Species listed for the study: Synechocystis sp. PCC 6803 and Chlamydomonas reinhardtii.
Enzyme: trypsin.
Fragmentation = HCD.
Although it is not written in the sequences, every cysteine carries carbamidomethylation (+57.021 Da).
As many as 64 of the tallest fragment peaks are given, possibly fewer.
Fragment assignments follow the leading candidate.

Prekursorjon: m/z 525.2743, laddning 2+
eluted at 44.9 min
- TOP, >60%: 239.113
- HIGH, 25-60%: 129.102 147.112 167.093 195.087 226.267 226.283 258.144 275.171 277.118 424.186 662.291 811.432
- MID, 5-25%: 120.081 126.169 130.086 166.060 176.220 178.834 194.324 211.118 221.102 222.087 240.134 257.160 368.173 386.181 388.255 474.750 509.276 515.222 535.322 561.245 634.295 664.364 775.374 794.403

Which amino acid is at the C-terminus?
Lysine, K.

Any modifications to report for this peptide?
No modification to report.

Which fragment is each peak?
mz,ion
147.112,y1 +K
275.171,y2 +Q
388.255,y3 +I
535.322,y4 +F
664.364,y5 +E
811.432,y6 +F
474.750,y7(2+) +H
239.113,b2 +TH
386.181,b3 +F
515.222,b4 +E
662.291,b5 +F
775.374,b6 +I
129.102,y1-H2O
130.086,y1-NH3
257.160,y2-H2O
258.144,y2-NH3
794.403,y6-NH3
221.102,b2-H2O
368.173,b3-H2O
211.118,a2
634.295,a5
277.118,FE internal
424.186,FEF internal
561.245,HFEF internal
120.081,imm. F

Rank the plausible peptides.
1. THFEFIQK 99%

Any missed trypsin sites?
No missed cleavages.

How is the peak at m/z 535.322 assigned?
The peak at m/z 535.322 is y4: the last 4 residues (FIQK), charge 1+.